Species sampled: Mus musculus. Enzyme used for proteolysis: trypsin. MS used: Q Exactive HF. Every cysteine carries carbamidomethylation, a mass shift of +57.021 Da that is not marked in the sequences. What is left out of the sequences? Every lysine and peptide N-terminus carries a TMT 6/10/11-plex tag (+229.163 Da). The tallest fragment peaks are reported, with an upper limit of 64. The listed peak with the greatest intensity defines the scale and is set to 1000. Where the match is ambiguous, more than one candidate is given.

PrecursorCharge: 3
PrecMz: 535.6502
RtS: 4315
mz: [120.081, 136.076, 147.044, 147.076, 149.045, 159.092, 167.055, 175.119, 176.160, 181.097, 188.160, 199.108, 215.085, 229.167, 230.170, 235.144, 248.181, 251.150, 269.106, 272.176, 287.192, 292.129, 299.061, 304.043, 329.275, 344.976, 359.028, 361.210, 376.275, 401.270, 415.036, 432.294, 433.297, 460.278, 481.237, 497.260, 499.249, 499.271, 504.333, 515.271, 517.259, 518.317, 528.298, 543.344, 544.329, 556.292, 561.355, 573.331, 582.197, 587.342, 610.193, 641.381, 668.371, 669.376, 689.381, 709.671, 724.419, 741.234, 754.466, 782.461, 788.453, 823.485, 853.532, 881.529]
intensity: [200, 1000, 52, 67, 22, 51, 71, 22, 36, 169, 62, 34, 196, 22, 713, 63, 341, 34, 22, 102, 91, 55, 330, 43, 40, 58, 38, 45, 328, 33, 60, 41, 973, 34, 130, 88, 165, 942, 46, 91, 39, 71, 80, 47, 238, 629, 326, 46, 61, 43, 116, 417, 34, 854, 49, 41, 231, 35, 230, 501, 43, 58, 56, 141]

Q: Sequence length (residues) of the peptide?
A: Peptide length = 11 residues.

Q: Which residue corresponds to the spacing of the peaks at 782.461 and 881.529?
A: The two peaks differ by 99.068; this matches valine (V), residue mass 99.068.

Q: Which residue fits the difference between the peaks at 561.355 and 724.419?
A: Observed 163.064, residue mass 163.063, matched to tyrosine (Y).

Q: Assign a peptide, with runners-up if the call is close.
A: GPN[Deamidated]GLLVYQGK
Confidence in the match: 0.98

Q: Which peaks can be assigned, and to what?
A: 376.275 = y1 +K, 433.297 = y2 +G, 561.355 = y3 +Q, 724.419 = y4 +Y, 823.485 = y5 +V, 287.192 = b1 +G, 499.271 = b3 +PN[Deamidated], 556.292 = b4 +G, 669.376 = b5 +L, 782.461 = b6 +L, 881.529 = b7 +V, 543.344 = y3-H2O, 544.329 = y3-NH3, 460.278 = y6-NH3++, 528.298 = a4, 641.381 = a5, 754.466 = a6, 853.532 = a7, 292.129 = int. YQ, 136.076 = immonium Y, 230.170 = tag ion

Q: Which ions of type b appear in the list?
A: b1, b3, b4, b5, b6 and b7.

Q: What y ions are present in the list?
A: y1, y2, y3, y4 and y5.

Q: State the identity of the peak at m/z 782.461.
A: The signal at m/z 782.461 corresponds to b6, namely the first 6 residues (GPNGLL), charge 1+.

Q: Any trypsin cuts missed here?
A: No.